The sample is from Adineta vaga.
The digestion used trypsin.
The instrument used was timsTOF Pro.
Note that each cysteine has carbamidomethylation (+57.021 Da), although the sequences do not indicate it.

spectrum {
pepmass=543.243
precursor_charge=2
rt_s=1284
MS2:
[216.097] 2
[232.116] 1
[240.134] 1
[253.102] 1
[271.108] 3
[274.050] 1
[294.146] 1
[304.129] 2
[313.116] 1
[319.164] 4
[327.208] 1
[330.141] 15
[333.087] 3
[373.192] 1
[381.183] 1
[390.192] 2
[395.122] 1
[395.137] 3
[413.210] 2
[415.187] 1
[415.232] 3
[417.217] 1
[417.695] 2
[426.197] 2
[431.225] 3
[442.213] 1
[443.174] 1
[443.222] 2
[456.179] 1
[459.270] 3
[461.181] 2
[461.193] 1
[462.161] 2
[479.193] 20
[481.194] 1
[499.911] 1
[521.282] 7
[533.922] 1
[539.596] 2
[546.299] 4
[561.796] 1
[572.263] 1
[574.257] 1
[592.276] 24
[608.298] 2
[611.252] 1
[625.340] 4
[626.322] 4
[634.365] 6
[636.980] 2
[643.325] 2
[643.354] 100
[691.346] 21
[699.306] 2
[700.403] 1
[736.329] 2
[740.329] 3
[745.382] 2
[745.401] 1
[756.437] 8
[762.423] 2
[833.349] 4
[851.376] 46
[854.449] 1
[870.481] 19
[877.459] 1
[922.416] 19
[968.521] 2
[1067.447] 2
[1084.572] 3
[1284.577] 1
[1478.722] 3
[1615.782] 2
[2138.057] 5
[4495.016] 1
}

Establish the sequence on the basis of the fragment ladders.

Neutral precursor mass: 1084.471 Da, from m/z 543.243 at charge 2+.

In the y series, reading runs from the C-terminus and begins at water plus a proton (19.018):
y? 319.164: +300.146 = an open gap
y? 479.193: +160.029 = C(+57.02)
y? 592.276: +113.083 = L/I
y? 691.346: +99.070 = V
y? 851.376: +160.030 = C(+57.02)
y? 922.416: +71.040 = A
Subtract the last y ion from the whole peptide (MH+): 163.06 = Y

That gives YACVLC(300.146 Da); these steps do not settle the rest. L = Leu or Ile.

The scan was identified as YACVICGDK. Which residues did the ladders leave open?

- GDK: calculated 300.143, observed 300.146
Total: 1084.468 Da calculated, 1084.471 Da from the precursor.

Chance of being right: 0.99
Peak annotations:
319.164	y3
479.193	y4
592.276	y5
691.346	y6
851.376	y7
426.197	y7++
922.416	y8
395.137	b3
461.181	y4-H2O
462.161	y4-NH3
333.087	int(CGD)
373.192	int(CVI)